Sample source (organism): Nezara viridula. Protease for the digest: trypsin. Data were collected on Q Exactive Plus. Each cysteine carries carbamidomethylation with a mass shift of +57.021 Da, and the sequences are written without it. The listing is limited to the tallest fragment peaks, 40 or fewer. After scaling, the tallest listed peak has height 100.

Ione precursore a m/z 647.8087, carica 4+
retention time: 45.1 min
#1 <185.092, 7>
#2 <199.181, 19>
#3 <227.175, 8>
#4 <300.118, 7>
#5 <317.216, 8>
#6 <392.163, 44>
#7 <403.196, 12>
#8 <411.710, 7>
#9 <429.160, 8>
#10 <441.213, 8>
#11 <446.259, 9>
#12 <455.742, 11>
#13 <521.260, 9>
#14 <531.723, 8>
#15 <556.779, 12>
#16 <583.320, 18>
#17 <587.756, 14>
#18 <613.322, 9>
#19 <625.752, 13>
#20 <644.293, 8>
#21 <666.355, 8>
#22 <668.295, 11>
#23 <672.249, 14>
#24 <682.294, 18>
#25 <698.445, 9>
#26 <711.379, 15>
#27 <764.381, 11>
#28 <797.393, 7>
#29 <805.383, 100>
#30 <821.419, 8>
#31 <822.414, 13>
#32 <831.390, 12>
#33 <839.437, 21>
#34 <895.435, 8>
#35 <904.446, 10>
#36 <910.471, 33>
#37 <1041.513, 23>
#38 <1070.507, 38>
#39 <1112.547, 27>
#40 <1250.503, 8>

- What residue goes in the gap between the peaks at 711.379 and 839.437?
  Taking the difference yields 128.058, in agreement with glutamine (Q), residue mass 128.059.

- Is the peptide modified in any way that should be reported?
  Modifications to report: none.

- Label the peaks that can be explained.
  y3 +GIK (317.216), y4 +E (446.259), y5 +H (583.320), y6 +Q (711.379), y7 +Q (839.437), y8 +A (910.471), y8^2 (455.742), y9 +M (1041.513), y9^2 (521.260), y10 +A (1112.547), y10^2 (556.779), y11^2 +L (613.322), b2 +PS (185.092), b3 +D (300.118), b4 +E (429.160), b6 +QD (672.249), b9^2 +KFD (531.723), b11 +GM (1250.503), b11^2 (625.752), b12^2 +L (682.294), y7-NH3 (822.414), y7-NH3^2 (411.710), b7-NH3^2 (392.163), internal LL-CO (199.181), internal LL (227.175)

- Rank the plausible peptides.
  1) PSDEQDKFDGMLLAMAQQHEGIK: firm

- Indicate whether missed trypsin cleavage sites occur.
  missed=1; after K7.

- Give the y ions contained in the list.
  y3, y4, y5, y6, y7, y8, y9, y10 and y11.

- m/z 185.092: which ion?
  m/z 185.092 is assigned as b2, that is, the first 2 residues (PS), charge 1+.

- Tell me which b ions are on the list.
  b2, b3, b4, b6, b9, b11 and b12.